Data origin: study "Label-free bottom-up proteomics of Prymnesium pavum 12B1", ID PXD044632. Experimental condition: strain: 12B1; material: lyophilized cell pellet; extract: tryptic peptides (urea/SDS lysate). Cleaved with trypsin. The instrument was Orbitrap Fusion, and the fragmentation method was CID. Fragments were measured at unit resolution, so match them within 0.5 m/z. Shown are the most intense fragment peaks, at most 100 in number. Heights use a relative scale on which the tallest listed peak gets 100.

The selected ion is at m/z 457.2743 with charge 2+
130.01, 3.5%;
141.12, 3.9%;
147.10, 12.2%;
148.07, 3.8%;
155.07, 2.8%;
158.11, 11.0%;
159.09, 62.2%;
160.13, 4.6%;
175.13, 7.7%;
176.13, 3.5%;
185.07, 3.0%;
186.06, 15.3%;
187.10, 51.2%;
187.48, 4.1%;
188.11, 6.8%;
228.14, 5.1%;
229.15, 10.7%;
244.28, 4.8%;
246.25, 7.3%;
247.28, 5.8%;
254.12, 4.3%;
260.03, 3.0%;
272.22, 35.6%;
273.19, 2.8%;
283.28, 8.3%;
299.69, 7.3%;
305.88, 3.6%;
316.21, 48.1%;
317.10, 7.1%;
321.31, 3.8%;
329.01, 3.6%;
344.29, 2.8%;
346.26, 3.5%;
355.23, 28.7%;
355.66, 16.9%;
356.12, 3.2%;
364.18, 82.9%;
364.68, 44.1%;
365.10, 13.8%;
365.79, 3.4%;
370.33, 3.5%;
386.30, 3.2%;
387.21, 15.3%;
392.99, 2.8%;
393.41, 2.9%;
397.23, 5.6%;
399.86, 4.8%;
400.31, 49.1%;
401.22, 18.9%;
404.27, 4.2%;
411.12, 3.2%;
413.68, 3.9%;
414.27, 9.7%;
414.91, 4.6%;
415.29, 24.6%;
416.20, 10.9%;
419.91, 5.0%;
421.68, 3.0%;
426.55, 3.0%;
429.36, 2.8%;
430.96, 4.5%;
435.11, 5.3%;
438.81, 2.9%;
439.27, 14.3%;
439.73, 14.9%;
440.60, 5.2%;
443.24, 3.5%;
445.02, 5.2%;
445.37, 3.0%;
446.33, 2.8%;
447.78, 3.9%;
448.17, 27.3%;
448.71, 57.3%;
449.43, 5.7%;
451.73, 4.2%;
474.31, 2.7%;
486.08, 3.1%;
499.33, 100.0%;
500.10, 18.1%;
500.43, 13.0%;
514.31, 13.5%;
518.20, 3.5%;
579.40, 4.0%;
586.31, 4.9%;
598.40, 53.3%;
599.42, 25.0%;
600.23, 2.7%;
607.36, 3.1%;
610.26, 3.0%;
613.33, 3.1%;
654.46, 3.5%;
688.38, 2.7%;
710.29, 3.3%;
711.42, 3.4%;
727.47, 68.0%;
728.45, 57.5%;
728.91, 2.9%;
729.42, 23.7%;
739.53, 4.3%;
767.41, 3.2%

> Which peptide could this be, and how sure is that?
#1 SVEVVKPR (confidence 0.99)

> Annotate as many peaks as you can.
499.33	y4
364.18	y6²⁺
727.47	y6
159.09	a2
448.71	precursor-H2O²⁺
598.40	y5
187.10	b2
400.31	y3
316.21	b3
272.22	y2
355.23	y6-H2O²⁺
599.42	y5 M+1
415.29	b4
401.22	y3 M+1
387.21	a4
514.31	b5
158.11	y1-NH3
175.13	y1
397.23	b4-H2O
739.53	b7

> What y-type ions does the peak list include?
y1, y2, y3, y4, y5 and y6.

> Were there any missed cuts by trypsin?
Count: 0.

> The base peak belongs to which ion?
The peak at m/z 499.33 belongs to y4, i.e. the last 4 residues (VKPR), charge 1+.